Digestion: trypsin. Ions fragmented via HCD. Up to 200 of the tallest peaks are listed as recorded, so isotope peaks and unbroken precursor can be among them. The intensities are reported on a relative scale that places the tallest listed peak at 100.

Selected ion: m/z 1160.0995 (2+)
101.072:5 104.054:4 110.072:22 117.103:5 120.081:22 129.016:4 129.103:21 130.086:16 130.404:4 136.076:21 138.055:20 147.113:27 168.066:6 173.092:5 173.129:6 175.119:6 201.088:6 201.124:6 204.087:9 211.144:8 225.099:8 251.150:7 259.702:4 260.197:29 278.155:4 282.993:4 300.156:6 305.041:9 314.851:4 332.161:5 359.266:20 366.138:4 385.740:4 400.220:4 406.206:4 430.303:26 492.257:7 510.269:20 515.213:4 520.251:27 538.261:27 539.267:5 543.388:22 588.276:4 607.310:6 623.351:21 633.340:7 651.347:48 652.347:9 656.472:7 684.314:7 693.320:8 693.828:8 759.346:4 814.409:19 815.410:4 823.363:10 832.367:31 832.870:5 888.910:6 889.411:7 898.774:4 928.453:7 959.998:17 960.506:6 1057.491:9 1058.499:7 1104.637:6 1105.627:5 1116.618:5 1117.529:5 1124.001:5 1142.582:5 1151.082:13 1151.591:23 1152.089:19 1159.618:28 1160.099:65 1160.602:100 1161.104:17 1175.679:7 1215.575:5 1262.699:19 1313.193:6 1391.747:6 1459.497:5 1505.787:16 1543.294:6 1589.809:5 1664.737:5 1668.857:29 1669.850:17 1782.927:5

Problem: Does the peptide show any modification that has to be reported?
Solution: No, there is none to report.

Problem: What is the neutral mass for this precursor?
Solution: The neutral mass is 2318.184 Da, from (m/z − 1.00728) × 2.

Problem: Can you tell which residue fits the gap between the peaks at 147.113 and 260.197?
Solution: The observed gap, 113.084, agrees with the residue mass of leucine or isoleucine (L/I), 113.084.

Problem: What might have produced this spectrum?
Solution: EALSHLYNESASTMEILAVLK (99%)

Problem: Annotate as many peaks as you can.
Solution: immonium M 104.054 | immonium H 110.072 | y1-H2O 129.103 | y1-NH3 130.086 | immonium Y 136.076 | y1 147.113 | a2 173.092 | int. LS-CO 173.129 | b2 201.088 | int. LS 201.124 | int. SH 225.099 | int. HL 251.150 | y2 260.197 | y3 359.266 | y4 430.303 | a5 510.269 | b5-H2O 520.251 | b5 538.261 | b5 13C 539.267 | y5 543.388 | a6 623.351 | b6-H2O 633.340 | b6 651.347 | b6 13C 652.347 | y6 656.472 | b13-H2O²⁺ 693.320 | b13-H2O²⁺ 13C 693.828 | b7 814.409 | b7 13C 815.410 | b15-H2O²⁺ 823.363 | b15²⁺ 832.367 | b15²⁺ 13C 832.870 | b16²⁺ 888.910 | b16²⁺ 13C 889.411 | b8 928.453 | y17²⁺ 959.998 | y17²⁺ 13C 960.506 | b9 1057.491 | b9 13C 1058.499 | y10 1104.637 | prec-NH3²⁺ 1151.591 | prec-NH3²⁺ 13C 1152.089 | prec²⁺ 1160.099 | prec²⁺ 13C 1160.602 | prec²⁺ 13C2 1161.104 | y11 1175.679 | b11 1215.575 | y12 1262.699 | y13 1391.747 | y14 1505.787 | y15 1668.857 | y15 13C 1669.850

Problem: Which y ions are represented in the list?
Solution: y1, y2, y3, y4, y5, y6, y10, y11, y12, y13, y14, y15 and y17.

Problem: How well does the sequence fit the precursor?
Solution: Calculation gives m/z 1160.0987, hence an error of +0.7 ppm.